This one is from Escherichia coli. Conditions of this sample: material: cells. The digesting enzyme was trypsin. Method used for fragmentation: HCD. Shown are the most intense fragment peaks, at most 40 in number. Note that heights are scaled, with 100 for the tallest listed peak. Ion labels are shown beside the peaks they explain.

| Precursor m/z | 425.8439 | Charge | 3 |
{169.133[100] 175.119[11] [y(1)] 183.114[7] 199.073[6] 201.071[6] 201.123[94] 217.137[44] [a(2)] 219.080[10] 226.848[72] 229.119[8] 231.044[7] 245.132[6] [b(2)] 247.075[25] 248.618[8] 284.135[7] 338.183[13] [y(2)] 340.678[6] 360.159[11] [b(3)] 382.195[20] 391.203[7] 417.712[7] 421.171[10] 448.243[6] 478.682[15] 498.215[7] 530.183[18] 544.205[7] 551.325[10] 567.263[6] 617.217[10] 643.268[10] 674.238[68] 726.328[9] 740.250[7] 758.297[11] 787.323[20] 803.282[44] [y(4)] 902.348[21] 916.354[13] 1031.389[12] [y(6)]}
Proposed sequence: LMDLGC[Glutathione]YR
Confidence: 85%
Could also be: none in contention
Bonds covered: 5 of 7 | Source protein: Small ribosomal subunit protein uS13 (rpsM, P0A7T1) | Precursor neutral mass: 1274.510 Da | Order taken from the database: L1-M2, G5-C6